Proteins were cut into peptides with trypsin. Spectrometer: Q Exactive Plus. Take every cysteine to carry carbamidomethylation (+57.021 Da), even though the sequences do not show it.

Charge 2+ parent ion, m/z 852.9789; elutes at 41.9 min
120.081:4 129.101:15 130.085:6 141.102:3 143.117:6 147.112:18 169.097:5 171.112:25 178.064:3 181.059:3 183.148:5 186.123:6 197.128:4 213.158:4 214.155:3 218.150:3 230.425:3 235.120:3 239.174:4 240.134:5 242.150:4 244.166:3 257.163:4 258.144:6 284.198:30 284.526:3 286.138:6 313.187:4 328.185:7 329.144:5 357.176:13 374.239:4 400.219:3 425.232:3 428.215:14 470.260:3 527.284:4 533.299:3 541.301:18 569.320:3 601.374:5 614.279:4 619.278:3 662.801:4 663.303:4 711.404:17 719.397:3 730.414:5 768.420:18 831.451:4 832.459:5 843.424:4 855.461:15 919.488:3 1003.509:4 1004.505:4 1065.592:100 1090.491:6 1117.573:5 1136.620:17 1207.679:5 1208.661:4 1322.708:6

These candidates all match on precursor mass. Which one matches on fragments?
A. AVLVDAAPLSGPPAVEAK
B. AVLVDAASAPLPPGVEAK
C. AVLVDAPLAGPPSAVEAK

Candidate A, AVLVDAAPLSGPPAVEAK. Matched b and y fragment ions: 13 for A, 10 for B and 9 for C.

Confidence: almost certain, 99%
Explained peaks: 1065.592 (y11), 284.198 (b3), 171.112 (b2), 768.420 (y8), 147.112 (y1), 711.404 (y7), 1136.620 (y12), 129.101 (y1-H2O), 855.461 (y9), 357.176 (VDAA internal), 328.185 (LVD internal), 130.085 (y1-NH3), 1322.708 (y14), 258.144 (LSG internal), 286.138 (VDA internal), 143.117 (a2), 1207.679 (y13), 169.097 (AP internal), 240.134 (AAP internal), 213.158 (VL internal), 533.299 (y11^2), 719.397 (b8-H2O), 569.320 (b6), 141.102 (AP-CO internal), 218.150 (y2)